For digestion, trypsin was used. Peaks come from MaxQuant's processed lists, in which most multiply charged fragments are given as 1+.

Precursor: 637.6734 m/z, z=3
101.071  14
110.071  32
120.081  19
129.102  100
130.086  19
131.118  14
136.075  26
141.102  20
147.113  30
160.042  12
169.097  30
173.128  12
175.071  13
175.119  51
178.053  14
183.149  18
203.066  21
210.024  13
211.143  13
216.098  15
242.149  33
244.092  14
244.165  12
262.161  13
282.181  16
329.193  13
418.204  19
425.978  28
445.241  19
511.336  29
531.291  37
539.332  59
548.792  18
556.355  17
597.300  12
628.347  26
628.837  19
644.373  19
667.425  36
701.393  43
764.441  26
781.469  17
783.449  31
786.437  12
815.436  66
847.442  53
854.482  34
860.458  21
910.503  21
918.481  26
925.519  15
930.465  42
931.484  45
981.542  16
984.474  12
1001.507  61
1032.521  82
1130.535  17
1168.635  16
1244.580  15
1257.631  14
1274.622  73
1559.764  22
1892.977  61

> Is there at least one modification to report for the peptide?
The answer is no.

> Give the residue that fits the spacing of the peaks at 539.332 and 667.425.
Peak-to-peak difference 128.093; matches lysine (K), residue mass 128.095.

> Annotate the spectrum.
175.12: y1; 418.20: y3; 531.29: y4; 644.37: y5; 701.39: y6; 815.44: y7; 930.47: y8; 1001.51: y9; 1130.54: y10; 1244.58: y11; 329.19: b3; 539.33: b5; 667.43: b6; 781.47: b7; 910.50: b8; 981.54: b9; 548.79: b10 2+; 984.47: y9-NH3; 764.44: b7-NH3; 597.30: b11-NH3 2+; 511.34: a5; 282.18: API internal

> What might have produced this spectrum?
1) TRAPIKNEADNGLLNER | 99%

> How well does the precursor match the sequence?
theoretical_mz=637.6729; error=+0.7 ppm.

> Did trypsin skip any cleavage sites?
Uncut after R2 and K6; total 2.